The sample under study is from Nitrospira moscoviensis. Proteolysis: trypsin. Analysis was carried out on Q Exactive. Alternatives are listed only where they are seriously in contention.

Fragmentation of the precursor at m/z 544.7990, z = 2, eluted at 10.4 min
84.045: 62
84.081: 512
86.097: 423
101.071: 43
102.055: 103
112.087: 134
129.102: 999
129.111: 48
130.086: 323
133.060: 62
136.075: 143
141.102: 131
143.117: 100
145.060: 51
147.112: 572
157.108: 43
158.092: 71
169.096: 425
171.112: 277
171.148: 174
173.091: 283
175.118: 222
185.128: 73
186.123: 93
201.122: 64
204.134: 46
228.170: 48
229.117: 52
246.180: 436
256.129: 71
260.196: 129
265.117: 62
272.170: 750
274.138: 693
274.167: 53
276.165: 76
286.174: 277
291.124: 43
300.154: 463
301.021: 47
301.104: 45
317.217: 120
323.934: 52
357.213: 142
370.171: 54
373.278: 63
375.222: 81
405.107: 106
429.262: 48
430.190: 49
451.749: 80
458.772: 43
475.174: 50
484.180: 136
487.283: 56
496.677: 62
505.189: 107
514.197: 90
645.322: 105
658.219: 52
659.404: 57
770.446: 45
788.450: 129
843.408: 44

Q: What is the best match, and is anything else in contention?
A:
1. DGKEQTIAVK: 99%

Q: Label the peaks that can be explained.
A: 84.045: imm(E-H2O); 84.081: imm(K-NH3); 86.097: imm(L/I); 101.071: imm(Q); 102.055: imm(E); 129.102: y1-H2O; 130.086: y1-NH3; 145.060: a2; 147.112: y1; 228.170: y2-H2O; 246.180: y2; 286.174: int. TIA; 317.217: y3; 430.190: b4; 458.772: y8^2; 487.283: y9^2; 659.404: y6; 788.450: y7; 843.408: b8

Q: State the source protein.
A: Putative periplasmic serine endoprotease DegP-like (htrA, A0A0K2GGK4), residues 371 to 380.

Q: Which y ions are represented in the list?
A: y1, y2, y3, y6, y7, y8 and y9.

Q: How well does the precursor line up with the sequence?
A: Error in ppm: -3.6 (calculated m/z 544.8009).